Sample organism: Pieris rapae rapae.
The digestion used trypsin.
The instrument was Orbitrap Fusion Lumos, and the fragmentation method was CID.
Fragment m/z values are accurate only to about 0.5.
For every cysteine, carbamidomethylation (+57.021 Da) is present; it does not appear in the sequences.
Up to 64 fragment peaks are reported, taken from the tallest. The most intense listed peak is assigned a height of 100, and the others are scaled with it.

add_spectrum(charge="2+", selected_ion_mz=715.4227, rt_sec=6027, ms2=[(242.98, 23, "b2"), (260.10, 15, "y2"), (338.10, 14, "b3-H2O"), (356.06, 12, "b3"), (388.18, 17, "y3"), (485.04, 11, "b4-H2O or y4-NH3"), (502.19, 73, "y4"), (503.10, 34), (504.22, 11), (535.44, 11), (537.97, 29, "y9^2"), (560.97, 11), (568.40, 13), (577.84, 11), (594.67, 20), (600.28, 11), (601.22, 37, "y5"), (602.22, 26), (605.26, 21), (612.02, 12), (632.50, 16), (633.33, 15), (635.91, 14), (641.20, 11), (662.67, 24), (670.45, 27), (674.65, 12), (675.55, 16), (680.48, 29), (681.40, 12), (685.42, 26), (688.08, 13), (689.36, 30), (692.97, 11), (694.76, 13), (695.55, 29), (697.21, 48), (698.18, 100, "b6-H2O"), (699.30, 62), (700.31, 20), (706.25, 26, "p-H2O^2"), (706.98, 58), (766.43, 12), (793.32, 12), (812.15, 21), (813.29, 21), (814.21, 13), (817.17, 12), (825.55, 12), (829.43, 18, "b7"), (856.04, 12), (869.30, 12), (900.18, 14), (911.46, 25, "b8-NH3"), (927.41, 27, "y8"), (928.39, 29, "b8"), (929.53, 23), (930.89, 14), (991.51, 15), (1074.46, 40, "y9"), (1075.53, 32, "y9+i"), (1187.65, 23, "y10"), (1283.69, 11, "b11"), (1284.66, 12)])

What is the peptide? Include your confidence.
ELLFNVLVNQLK
Est. probability: 99%

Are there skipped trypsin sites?
Missed cleavages: none.

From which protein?
Uncharacterized protein (A0A220K8I3), residues 211 to 222 (other genes whose proteins hold it: 1).

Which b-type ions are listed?
b2, b3, b7, b8 and b11.

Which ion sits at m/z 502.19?
The ion observed at m/z 502.19 is y4. It represents the last 4 residues (NQLK), charge 1+.